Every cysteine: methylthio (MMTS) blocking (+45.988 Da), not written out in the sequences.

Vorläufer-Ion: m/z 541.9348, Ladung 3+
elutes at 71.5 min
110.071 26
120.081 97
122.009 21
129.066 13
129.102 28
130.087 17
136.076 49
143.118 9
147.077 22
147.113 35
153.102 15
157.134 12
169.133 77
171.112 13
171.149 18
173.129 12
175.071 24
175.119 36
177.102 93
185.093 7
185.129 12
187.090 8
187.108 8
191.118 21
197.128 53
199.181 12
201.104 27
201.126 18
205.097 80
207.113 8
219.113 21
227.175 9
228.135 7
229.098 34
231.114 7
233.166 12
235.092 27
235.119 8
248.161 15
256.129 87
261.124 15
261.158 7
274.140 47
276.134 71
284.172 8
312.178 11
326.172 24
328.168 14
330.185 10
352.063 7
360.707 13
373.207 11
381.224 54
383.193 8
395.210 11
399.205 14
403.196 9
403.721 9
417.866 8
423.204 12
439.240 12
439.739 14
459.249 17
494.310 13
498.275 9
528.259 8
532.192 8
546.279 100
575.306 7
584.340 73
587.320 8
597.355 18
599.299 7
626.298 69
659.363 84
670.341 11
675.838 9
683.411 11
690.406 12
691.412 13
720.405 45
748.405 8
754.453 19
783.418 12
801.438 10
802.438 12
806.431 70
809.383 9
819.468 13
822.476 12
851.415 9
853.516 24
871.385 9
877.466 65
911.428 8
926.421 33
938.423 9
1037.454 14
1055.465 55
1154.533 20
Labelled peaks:
m/z 147.113: y1 +K
m/z 284.172: y2 +H
m/z 381.224: y3 +P
m/z 191.118: y3²⁺
m/z 494.310: y4 +L
m/z 312.178: y5²⁺ +E
m/z 720.405: y6 +P
m/z 360.707: y6²⁺
m/z 926.421: y8 +GC
m/z 1055.465: y9 +E
m/z 1154.533: y10 +V
m/z 626.298: y11²⁺ +P
m/z 675.838: y12²⁺ +V
m/z 175.071: b2 +SS
m/z 274.140: b3 +V
m/z 373.207: b4 +V
m/z 129.102: y1-H2O
m/z 130.087: y1-NH3
m/z 1037.454: y9-H2O
m/z 256.129: b3-H2O
m/z 147.077: a2
m/z 326.172: internal PVE
m/z 383.193: internal PVEG
m/z 532.192: internal PVEGC
m/z 110.071: H immonium
Top hit: SSVVPVEGCPELPHK
Probability correct: 99%
Other possibilities: none
Formula: C70H114N18O22S2
Error: +1.8 ppm
Share of listed intensity explained: 29%
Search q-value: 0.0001
Species: Rattus norvegicus

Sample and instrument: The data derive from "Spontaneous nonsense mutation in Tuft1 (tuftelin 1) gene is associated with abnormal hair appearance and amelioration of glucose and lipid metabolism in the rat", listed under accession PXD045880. Sample: Rattus norvegicus. Sample conditions: strain: BXH6 recombinant inbred; material: liver; genotype: Tuft1 nonsense mutant. Digest: trypsin. The measurements used Orbitrap Exploris 480 as the mass spectrometer and HCD for fragmentation.